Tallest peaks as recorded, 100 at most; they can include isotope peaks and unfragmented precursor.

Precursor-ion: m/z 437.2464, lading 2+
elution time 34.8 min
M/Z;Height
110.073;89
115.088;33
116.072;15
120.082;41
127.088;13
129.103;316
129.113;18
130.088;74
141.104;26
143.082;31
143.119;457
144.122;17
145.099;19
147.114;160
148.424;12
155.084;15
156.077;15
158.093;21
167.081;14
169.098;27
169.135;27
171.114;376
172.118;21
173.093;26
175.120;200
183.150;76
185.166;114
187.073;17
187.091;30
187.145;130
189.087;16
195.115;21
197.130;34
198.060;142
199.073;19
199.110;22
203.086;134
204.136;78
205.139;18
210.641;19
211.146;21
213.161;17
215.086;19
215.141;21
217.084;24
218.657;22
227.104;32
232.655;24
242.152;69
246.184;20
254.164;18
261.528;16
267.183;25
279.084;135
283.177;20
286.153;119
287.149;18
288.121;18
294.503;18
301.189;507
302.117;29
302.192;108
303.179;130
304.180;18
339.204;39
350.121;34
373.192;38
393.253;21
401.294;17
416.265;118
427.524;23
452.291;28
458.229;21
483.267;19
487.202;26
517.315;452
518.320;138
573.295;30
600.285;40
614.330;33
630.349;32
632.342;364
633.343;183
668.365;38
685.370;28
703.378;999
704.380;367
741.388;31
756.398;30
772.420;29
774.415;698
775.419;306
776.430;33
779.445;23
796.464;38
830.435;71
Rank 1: VAADTLQR
Confidence in the match: 99%
Close rivals: none
Mods: none
Precursor mass error: +7.6 ppm
Intensity explained: 63%
Backbone bonds with an ion: 7 of 7
Source protein: Beta-Ala-His dipeptidase (CNDP1, Q96KN2)
Taxon: Homo sapiens
Observed mass: 872.478 Da
Peak assignments: 703.378 = y6, 774.415 = y7, 143.119 = a2, 517.315 = y4, 171.114 = b2, 704.380 = y6+i, 632.342 = y5, 775.419 = y7+i, 175.120 = y1, 633.343 = y5+i, 518.320 = y4+i, 187.145 = int(TL-CO), 303.179 = y2, 286.153 = y2-NH3, 416.265 = y3, 242.152 = b3, 197.130 = int(TL-H2O), 614.330 = y5-H2O, 115.088 = int(AA-CO), 143.082 = int(AA), 756.398 = y7-H2O, 685.370 = y6-H2O, 217.084 = int(DT), 158.093 = y1-NH3, 458.229 = b5, 215.141 = int(TL), 172.118 = b2+i, 199.073 = int(DT-H2O), 288.121 = int(ADT), 304.180 = y2+i, 144.122 = a2+i, 187.073 = int(AD), 189.087 = int(DT-CO)

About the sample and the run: The sample was obtained from Homo sapiens. Dissociation method: HCD.